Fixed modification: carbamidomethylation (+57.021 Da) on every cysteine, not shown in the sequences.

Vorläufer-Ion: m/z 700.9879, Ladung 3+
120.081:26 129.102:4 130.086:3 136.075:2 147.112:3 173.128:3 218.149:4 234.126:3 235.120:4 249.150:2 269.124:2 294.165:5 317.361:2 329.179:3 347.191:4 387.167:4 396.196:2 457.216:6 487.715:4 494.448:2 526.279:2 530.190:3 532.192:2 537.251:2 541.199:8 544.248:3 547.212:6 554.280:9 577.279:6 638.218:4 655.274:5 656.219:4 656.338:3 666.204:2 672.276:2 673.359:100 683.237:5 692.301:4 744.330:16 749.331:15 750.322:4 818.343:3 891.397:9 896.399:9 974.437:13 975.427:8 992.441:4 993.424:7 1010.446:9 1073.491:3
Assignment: (carb)-LYHSEAFTVNFGDTEEAK, 85%
Modified residues: carbamylation on the N-terminus
Monoisotopic mass: 2099.9436 Da
Precursor mass error: -0.8 ppm
Intensity explained: 46%
Bond coverage: 13 of 17
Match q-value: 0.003
From protein: Alpha-1-antitrypsin (SERPINA1, P01009)
Protein positions: 161-178
Peak assignments: {"147.11": "y1", "218.15": "y2", "347.19": "y3", "577.28": "y5", "692.30": "y6", "749.33": "y7", "896.40": "y8", "1010.45": "y9", "457.22": "b3", "544.25": "b4", "744.33": "b6", "891.40": "b7", "992.44": "b8", "130.09": "y1-NH3", "329.18": "y3-H2O", "993.42": "y9-NH3", "655.27": "b5-H2O", "974.44": "b8-H2O", "487.72": "b8-H2O^2", "1073.49": "b9-H2O", "537.25": "b9-H2O^2", "129.10": "a1", "120.08": "immonium F", "136.08": "immonium Y"}

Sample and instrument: Source species: Homo sapiens. Recorded for this sample: material: L-PRF conditioned medium; extract: conditioned medium, 3 kDa ultrafiltration. The proteins were cleaved with trypsin. The instrument in this experiment was LTQ Orbitrap Elite; ions were fragmented by HCD.